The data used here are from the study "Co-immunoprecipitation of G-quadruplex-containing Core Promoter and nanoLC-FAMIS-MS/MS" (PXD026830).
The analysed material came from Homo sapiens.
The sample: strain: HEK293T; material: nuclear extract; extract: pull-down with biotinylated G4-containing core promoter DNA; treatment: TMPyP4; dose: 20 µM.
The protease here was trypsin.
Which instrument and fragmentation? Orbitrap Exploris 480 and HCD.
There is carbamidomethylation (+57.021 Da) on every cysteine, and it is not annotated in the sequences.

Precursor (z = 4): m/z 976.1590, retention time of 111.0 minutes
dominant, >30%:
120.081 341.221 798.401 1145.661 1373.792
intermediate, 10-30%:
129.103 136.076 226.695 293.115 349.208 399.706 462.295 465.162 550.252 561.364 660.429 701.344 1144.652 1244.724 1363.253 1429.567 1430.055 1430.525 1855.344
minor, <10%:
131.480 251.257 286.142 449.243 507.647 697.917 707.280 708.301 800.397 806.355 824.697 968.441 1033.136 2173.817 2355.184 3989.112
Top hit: TKFTM[Oxidation]DLDSDEDFSDFDEKTDDEDFVPSDASPPK
P(correct): 0.60
Matched peaks: 120.081 = imm. F | 129.103 = y1-H2O | 341.221 = y3 | 399.706 = y8++ | 449.243 = y9++ | 701.344 = y7 | 798.401 = y8 | 968.441 = b8 | 1429.567 = b24++
Probably co-isolated: YEDGIEVNQEIVVITTK, 2+, precursor 975.51. Ions: 293.115 = b2 | 349.208 = y3 | 462.295 = y4 | 465.162 = b4 | 561.364 = y5 | 660.429 = y6